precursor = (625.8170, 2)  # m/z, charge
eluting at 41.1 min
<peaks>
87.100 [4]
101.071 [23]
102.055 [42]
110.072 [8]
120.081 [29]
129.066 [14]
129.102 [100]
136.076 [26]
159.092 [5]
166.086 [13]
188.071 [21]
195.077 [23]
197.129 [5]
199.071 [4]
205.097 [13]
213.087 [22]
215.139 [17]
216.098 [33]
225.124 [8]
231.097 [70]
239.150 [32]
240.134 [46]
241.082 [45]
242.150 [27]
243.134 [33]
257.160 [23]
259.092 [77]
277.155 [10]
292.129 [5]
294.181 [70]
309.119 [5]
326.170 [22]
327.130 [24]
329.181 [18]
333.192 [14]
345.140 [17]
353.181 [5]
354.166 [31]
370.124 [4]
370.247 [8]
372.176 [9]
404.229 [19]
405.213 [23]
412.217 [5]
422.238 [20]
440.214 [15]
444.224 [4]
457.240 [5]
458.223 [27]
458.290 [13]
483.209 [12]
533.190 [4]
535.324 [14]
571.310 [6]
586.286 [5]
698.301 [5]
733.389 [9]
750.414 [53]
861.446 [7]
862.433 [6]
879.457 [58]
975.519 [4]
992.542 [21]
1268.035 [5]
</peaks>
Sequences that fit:
1. EEIESQIQKF (confidence 99%)
Elemental formula: C55H87N13O20
Calculated monoisotopic mass: 1249.6190 Da
Mass error: +0.3 ppm
Explained intensity: 68%
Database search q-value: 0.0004
Protein: Zinc transporter ZIP2 (SLC39A2, Q9NP94)
Protein positions: 70-79
Measured neutral mass: 1249.619 Da
What each peak is:
ion	m/z
Q immonium	101.071
a1	102.055
F immonium	120.081
y1	166.086
internal EI-CO	215.139
internal SQ	216.098
internal EI-H2O	225.124
a2	231.097
b2-H2O	241.082
internal QI	242.150
internal EI	243.134
internal QK	257.160
b2	259.092
y2-NH3	277.155
y2	294.181
internal ESQ-H2O	327.130
internal SQI	329.181
internal ESQ	345.140
b3-H2O	354.166
internal IQK	370.247
b3	372.176
y3-H2O	404.229
y3-NH3	405.213
y3	422.238
internal SQIQ	457.240
internal IESQ	458.223
b4-H2O	483.209
y4	535.324
b6-H2O	698.301
y6-NH3	733.389
y6	750.414
y7-H2O	861.446
y7-NH3	862.433
y7	879.457
y8-NH3	975.519
y8	992.542

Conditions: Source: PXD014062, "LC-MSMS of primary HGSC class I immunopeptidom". The origin of the sample is Homo sapiens. Experimental condition: material: ovarian tumor tissue; clinical group: high-grade serous ovarian carcinoma; extract: MHC class I immunoprecipitated peptides (W6/32). The peptides were measured without protease digestion. Data acquired on Q Exactive HF.